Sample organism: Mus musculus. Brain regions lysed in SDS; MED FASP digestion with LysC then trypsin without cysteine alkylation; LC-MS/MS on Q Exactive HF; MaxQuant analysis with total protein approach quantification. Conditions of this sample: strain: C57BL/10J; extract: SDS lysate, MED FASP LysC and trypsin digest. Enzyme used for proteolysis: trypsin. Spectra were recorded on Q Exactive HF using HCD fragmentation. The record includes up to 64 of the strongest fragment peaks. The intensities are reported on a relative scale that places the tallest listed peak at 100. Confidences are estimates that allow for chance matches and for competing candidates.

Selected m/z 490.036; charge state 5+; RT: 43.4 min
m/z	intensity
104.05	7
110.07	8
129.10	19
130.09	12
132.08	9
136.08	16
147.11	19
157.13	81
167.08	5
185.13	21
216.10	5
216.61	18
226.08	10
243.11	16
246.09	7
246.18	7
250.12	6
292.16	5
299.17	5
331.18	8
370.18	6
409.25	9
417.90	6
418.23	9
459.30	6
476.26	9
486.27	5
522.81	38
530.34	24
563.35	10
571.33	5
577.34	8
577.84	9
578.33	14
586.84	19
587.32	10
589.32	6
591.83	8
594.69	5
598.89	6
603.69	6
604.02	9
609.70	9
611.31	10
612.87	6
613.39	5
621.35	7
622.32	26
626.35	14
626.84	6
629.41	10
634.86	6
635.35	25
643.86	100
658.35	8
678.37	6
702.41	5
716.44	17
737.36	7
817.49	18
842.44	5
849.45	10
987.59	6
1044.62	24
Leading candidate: RSAWHTMMVSQGRDGYPGAGPGK
Probability: 0.60
Could also be: n/a
Measured neutral mass: 2445.144 Da
Assignments: 104.05 -> imm(M) | 110.07 -> imm(H) | 129.10 -> y1-H2O | 130.09 -> y1-NH3 | 136.08 -> imm(Y) | 147.11 -> y1 | 292.16 -> y7²⁺ | 370.18 -> b6²⁺ | 486.27 -> y6